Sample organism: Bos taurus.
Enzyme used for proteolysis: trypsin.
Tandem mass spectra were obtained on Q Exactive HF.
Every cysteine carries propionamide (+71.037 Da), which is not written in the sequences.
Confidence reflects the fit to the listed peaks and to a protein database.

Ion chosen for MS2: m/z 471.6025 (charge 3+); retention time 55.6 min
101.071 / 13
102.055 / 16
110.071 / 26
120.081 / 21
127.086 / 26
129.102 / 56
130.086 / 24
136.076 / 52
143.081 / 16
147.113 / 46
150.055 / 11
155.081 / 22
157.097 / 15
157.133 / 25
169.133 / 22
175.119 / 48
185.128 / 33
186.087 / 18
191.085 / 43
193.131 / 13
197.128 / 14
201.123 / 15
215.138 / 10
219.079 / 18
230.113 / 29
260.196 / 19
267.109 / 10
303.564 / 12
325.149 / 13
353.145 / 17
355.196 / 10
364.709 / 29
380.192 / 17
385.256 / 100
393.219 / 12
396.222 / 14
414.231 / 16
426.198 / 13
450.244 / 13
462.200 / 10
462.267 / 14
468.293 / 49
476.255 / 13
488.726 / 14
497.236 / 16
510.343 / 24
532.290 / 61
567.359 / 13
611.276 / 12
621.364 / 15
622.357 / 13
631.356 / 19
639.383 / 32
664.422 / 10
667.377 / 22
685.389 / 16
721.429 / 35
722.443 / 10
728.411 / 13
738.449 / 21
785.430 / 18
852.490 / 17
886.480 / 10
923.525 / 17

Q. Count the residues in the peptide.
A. 13 residues.

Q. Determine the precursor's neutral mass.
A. The value is 1411.786 Da, the product of (m/z − 1.00728) and 3.

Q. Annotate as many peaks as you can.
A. 385.256 is y3 | 532.290 is y4 | 468.293 is y4-CH4SO | 175.119 is y1 | 721.429 is y7-CH4SO | 185.128 is b2 | 364.709 is y6++ | 157.133 is a2 | 667.377 is b7-H2O | 631.356 is y5 | 785.430 is y7 | 685.389 is b7 | 414.231 is b4 | 396.222 is b4-H2O | 728.411 is y6 | 567.359 is y5-CH4SO | 193.131 is y3++ | 101.071 is Q immonium | 393.219 is y7++ | 886.480 is y8 | 355.196 is TGPV internal

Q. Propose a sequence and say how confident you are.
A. LATQLTGPVM[+15.9949]PIR
How sure: 99%
Another precursor seems to contribute: M[+15.9949]ADGVANVEHILK (3+), giving 147.113 is y1 | 219.079 is b2 | 260.196 is y2 | 510.343 is y4 | 639.383 is y5 | 738.449 is y6 | 852.490 is y7 | 923.525 is y8